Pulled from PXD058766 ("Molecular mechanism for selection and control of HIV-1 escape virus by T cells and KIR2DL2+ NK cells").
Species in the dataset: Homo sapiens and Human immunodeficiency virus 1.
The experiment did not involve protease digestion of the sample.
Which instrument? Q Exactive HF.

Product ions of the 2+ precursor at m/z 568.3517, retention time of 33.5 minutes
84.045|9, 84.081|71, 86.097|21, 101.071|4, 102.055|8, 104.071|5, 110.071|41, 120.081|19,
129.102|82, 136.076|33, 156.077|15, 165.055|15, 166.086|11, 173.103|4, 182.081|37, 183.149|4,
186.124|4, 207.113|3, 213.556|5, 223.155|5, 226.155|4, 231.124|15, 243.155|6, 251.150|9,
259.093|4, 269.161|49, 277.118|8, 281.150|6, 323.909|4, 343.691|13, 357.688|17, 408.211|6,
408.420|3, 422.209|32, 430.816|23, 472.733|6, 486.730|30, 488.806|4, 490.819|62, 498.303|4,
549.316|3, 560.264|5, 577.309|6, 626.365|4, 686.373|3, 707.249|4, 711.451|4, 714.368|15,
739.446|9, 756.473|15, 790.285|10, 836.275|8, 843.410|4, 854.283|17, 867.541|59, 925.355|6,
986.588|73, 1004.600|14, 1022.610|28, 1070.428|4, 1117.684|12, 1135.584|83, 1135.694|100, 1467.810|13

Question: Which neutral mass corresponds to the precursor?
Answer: Using (m/z − 1.00728) × 2, the mass is 1134.689 Da.

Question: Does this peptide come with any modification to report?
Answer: Modifications to report: none.

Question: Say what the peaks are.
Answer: y2 (269.161), y8 (1022.610), b4 (498.303), b5 (626.365), b6 (739.446), b7 (867.541), b8 (1004.600), y2-H2O (251.150), b8-H2O (986.588), a6 (711.451), precursor (1135.694), Imm-Q-NH3 (84.045), Imm-K-NH3 (84.081), Imm-L/I (86.097), Imm-Q (101.071), Imm-H (110.071)

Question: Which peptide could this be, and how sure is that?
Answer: IIRDQIKHL
Confidence: confident, 99%

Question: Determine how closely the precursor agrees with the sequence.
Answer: Theoretical m/z = 568.3509, thus error = +1.3 ppm.